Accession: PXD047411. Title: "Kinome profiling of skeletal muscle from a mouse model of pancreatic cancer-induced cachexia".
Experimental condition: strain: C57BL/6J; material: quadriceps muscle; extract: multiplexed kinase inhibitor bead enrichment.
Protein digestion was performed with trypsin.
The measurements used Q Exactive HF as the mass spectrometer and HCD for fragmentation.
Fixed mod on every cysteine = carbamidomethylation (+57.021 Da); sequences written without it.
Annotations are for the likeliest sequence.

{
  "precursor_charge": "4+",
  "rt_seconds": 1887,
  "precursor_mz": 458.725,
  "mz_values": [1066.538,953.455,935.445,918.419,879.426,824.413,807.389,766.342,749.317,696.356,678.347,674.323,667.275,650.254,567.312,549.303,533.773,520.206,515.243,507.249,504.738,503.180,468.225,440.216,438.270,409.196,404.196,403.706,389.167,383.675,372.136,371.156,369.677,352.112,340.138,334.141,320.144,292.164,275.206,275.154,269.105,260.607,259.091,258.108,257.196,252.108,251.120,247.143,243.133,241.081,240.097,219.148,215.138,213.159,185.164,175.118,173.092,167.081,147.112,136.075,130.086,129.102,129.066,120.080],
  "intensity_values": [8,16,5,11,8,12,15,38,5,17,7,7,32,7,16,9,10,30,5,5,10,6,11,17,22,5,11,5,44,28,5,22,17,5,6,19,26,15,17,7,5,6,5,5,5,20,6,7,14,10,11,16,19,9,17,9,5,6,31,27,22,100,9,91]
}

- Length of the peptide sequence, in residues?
  It has 14 residues.

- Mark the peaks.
  120.080: immonium F
129.102: y1-H2O
130.086: y1-NH3
136.075: immonium Y
147.112: y1
185.164: internal VL-CO
213.159: internal VL
215.138: internal LE-CO
219.148: internal FV-CO
240.097: internal EQ-H2O
241.081: internal EE-H2O
243.133: internal LE
247.143: internal FV
252.108: b2
257.196: y2-H2O
258.108: internal EQ
259.091: internal EE
260.607: b4²⁺
269.105: internal HM
275.154: y4-H2O²⁺
275.206: y2
292.164: internal YK
334.141: b5²⁺
371.156: b3-H2O
372.136: b3-NH3
383.675: b6²⁺
389.167: b3
403.706: y6-H2O²⁺
404.196: y6-NH3²⁺
438.270: y3
440.216: b7²⁺
468.225: y7-H2O²⁺
503.180: b4-NH3
504.738: b8²⁺
515.243: internal HMFV
520.206: b4
533.773: y8²⁺
549.303: y4-H2O
567.312: y4
650.254: b5-NH3
667.275: b5
678.347: y5-H2O
696.356: y5
749.317: b6-NH3
766.342: b6
807.389: y6-NH3
824.413: y6
879.426: b7
935.445: y7-H2O
953.455: y7
1066.538: y8

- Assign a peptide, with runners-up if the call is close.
  NHHMFVLEQEEYKK
Confidence in the match: very strong, 99%